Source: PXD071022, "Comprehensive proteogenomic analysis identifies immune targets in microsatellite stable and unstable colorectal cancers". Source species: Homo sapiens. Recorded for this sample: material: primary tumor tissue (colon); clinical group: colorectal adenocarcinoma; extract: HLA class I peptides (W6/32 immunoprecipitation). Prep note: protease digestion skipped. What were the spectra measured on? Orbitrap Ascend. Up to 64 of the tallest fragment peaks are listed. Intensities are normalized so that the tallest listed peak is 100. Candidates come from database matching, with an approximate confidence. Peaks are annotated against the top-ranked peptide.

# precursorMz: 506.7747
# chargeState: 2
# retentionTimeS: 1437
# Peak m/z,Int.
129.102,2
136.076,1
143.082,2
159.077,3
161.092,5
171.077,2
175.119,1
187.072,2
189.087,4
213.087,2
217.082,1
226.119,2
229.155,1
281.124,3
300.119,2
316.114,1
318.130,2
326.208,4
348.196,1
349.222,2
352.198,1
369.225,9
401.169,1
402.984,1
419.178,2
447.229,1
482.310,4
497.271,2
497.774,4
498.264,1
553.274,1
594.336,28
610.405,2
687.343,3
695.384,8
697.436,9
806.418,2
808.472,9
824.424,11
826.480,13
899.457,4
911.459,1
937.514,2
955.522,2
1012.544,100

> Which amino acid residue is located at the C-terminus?
The residue is leucine or isoleucine (L/I).

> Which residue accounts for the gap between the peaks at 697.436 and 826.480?
The match is glutamate (E): gap 129.044, residue mass 129.043.

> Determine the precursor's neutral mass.
A neutral mass of 1011.535 Da follows from (m/z − 1.00728) × 2.

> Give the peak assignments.
229.16 (y2), 326.21 (y3), 482.31 (y4), 610.41 (y5), 697.44 (y6), 349.22 (y6(2+)), 826.48 (y7), 955.52 (y8), 187.07 (b2), 316.11 (b3), 687.34 (b6), 808.47 (y7-18), 937.51 (y8-18), 159.08 (a2), 497.77 (prec-18(2+)), 498.26 (prec-17(2+)), 1012.54 (prec)

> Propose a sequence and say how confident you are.
GEESKRPPL (confidence 99%)
Probable co-eluting peptide: TSETPQPPR (2+), giving 175.12 (y1), 189.09 (b2), 318.13 (b3), 369.23 (y3), 419.18 (b4), 594.34 (y5), 695.38 (y6), 824.42 (y7), 911.46 (y8)